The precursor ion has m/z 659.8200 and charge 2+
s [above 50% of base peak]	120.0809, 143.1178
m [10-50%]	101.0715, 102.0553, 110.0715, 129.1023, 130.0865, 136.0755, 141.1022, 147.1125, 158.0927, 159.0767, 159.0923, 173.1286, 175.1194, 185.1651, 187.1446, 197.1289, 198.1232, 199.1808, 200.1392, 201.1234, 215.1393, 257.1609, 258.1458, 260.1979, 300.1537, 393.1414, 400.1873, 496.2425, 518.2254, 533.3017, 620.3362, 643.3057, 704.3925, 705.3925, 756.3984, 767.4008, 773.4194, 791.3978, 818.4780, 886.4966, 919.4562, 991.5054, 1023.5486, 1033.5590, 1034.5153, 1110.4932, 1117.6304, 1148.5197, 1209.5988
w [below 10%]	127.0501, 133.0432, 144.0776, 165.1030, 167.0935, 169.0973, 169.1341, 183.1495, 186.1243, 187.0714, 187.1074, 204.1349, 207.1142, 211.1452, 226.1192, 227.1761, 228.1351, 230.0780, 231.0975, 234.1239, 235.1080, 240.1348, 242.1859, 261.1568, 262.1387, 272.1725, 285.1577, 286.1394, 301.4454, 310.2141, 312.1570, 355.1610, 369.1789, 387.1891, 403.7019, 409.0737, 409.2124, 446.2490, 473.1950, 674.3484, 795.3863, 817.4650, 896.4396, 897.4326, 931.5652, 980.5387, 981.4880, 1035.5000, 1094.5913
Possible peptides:
- [Carbamidomethyl]-LNDYIFSFDK, fairly high, 85%
- LND[Carbamidomethyl]YIFSFDK, very low, 5%
Modifications: carbamidomethylation on the N-terminus
Chemical formula: C62H87N13O19
Monoisotopic mass: 1317.6241 Da
Intensity explained: 31%
Species: Equus caballus
Peak assignments, assuming the first: Imm-F (120.0809), y1-H2O (129.1023), y1-NH3 (130.0865), Imm-Y (136.0755), a1 (143.1178), y1 (147.1125), a2 (257.1609), y2 (262.1387), b2 (285.1577), internal-NDY (393.1414), b3 (400.1873), y3 (409.2124), y4 (496.2425), y5 (643.3057), y6 (756.3984), y7 (919.4562), y9 (1148.5197)

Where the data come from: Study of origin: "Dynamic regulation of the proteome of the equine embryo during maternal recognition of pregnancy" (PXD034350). Taxonomy: Equus caballus. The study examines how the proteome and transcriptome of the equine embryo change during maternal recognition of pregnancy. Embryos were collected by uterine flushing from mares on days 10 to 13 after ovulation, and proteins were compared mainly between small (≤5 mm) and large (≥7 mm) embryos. The sample: material: embryo (conceptus). Peptides were generated by digestion with trypsin. Note that the data were acquired on Q Exactive HF with HCD fragmentation.